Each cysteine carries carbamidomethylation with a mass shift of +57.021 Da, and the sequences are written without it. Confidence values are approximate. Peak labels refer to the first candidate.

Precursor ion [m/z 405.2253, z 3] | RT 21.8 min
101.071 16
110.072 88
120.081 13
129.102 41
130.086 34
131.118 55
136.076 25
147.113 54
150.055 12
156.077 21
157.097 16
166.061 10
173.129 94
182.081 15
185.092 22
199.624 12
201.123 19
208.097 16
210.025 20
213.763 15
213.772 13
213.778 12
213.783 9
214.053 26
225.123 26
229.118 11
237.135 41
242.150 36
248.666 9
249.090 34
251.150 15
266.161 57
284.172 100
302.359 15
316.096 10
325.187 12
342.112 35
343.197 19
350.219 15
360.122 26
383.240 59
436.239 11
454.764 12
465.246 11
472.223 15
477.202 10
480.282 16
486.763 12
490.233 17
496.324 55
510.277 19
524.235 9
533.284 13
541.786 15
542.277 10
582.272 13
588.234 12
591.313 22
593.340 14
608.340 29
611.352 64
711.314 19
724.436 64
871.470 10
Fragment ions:
immonium Q 101.071
immonium H 110.072
y_1-H2O 129.102
y_1-NH3 130.086
y_1 147.113
internal-LD-CO 201.123
b_2-NH3 225.123
internal-LD 229.118
internal-VH 237.135
b_2 242.150
y_4 2+ 248.666
internal-TM[Oxidation] 249.090
y_2-H2O 266.161
y_2 284.172
b_3-H2O 325.187
b_3 343.197
internal-IVH 350.219
y_3 383.240
y_7 2+ 436.239
y_8-CH4SO 2+ 454.764
internal-DIVH 465.246
b_4-H2O 472.223
internal-TM[Oxidation]LD 477.202
y_8 2+ 486.763
b_4 490.233
y_4 496.324
y_9-H2O 2+ 541.786
y_9-NH3 2+ 542.277
y_5-H2O 593.340
y_5 611.352
y_6 724.436
y_7 871.470
Candidate: LQTM[Oxidation]LDIVHK 99%
Modified residues: oxidation on M4; Chemical formula: C53H92N14O16S; Monoisotopic mass: 1212.6536 Da; Precursor error: +0.4 ppm; Bonds covered: 8 of 9; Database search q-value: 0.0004; Residues whose order the peaks leave open: L1-Q2

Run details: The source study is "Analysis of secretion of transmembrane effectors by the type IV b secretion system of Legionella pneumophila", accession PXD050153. The biological source of the sample is Legionella pneumophila. Cleavage enzyme: trypsin. Fragmentation was carried out by HCD, with Q Exactive as the instrument.